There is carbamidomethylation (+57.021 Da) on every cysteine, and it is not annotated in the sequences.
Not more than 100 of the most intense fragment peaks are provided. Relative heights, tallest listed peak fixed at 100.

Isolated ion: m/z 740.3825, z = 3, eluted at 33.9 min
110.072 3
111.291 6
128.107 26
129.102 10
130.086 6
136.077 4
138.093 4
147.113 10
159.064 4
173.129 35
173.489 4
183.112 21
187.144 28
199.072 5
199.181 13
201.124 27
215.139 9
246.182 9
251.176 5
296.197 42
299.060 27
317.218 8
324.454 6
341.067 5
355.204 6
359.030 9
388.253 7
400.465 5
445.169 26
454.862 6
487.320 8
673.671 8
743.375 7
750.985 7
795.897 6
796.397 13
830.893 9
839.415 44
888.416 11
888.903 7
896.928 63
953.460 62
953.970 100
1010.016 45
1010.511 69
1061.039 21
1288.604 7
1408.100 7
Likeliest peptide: VTILDSSEEDKEKEEVAAVK [very high]
Calculated monoisotopic mass: 2218.1216 Da
Error: +1.8 ppm
Species: Homo sapiens
Residues the ladder does not order: V1-T2, S7-E15
Explained peaks:
ion	m/z
y1-H2O	129.102
y1-NH3	130.086
y1	147.113
a2	173.129
b2-H2O	183.112
internal TI-CO	187.144
b2	201.124
internal TI	215.139
y2	246.182
b3-H2O	296.197
y3	317.218
y4	388.253
y5	487.320
y13-H2O²⁺	743.375
y14²⁺	795.897
y15-NH3²⁺	830.893
y15²⁺	839.415
y16-NH3²⁺	888.416
y16²⁺	896.928
y17²⁺	953.460
y18²⁺	1010.016
y18²⁺ iso1	1010.511

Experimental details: Sample from Homo sapiens. For these spectra the fragmentation method was HCD.